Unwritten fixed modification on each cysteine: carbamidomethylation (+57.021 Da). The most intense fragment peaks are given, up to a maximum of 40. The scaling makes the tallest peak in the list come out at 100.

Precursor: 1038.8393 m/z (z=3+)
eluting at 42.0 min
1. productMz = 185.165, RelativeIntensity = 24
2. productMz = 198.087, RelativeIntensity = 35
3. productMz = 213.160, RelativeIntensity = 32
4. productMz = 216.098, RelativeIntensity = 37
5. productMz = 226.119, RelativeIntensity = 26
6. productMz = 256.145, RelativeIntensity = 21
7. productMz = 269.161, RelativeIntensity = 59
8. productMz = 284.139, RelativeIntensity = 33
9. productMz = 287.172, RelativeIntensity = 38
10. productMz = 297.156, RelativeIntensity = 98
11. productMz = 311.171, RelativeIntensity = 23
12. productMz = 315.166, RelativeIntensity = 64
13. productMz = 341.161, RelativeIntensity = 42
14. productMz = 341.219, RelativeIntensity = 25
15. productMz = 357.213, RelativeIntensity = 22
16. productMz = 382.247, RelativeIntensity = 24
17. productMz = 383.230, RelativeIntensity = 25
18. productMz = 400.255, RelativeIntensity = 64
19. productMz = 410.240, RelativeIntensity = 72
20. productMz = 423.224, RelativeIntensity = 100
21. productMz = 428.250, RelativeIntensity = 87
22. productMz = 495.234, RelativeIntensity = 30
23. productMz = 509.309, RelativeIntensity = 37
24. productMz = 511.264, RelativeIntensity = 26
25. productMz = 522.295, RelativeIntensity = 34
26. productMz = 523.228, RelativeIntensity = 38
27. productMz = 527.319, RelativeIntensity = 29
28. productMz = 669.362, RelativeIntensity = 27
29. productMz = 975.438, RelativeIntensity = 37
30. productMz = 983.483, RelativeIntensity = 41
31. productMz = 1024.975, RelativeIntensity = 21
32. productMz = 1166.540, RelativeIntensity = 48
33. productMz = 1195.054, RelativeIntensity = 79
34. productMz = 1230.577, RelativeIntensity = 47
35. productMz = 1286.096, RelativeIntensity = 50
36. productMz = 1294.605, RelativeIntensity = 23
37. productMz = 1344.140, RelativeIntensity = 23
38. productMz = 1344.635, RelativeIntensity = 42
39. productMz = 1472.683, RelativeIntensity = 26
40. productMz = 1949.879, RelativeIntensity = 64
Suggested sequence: not identified
Measured neutral mass: 3113.496 Da

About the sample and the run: Sample origin: Homo sapiens. Experimental condition: material: lens fiber cells; extract: urea-insoluble fraction. Cleaved with trypsin. Measured on Q Exactive (HCD).